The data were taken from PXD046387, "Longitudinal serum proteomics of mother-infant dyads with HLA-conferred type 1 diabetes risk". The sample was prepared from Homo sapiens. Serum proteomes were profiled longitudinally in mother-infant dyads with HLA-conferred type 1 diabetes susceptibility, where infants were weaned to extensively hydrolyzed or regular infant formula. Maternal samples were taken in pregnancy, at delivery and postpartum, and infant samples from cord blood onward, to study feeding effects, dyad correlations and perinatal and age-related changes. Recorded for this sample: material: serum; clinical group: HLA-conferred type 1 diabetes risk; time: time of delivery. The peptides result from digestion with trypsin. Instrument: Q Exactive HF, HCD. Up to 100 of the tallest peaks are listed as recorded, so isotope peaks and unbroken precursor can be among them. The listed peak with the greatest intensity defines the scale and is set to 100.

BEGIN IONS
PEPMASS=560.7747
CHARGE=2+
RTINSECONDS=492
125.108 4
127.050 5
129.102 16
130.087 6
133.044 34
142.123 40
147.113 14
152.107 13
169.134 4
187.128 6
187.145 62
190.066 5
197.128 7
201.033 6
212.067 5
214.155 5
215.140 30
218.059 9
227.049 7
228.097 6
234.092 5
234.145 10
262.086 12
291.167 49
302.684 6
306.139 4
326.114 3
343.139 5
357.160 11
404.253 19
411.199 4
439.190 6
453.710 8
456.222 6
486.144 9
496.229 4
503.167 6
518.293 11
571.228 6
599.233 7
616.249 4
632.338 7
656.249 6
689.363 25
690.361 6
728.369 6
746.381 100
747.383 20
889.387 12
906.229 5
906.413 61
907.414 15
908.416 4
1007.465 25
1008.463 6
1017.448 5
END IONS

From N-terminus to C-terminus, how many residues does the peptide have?
A total of 11 residues.

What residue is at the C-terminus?
Lysine, symbol K.

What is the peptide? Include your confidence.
{"ITC[Carbamidomethyl]GGNNIGSK": 0.99}

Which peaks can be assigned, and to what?
mz,ion
129.102,y1-H2O
130.087,y1-NH3
133.044,imm. C(cam)
147.113,y1
187.145,a2
190.066,internal C[Carbamidomethyl]G-CO
197.128,b2-H2O
215.140,b2
218.059,internal C[Carbamidomethyl]G
234.092,internal TC[Carbamidomethyl]-CO
234.145,y2
262.086,internal TC[Carbamidomethyl]
291.167,y3
343.139,internal GGNN
357.160,b3-H2O
404.253,y4
453.710,y9²⁺
518.293,y5
632.338,y6
689.363,y7
690.361,y7 isotope
728.369,y8-H2O
746.381,y8
747.383,y8 isotope
889.387,y9-NH3
906.413,y9
907.414,y9 isotope
908.416,y9 2nd isotope
1007.465,y10
1008.463,y10 isotope

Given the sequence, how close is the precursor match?
The expected m/z is 560.7744, making the error +0.5 ppm.

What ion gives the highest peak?
m/z 746.381 is identified as y8, representing the last 8 residues (GGNNIGSK), charge 1+.

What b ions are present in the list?
b2.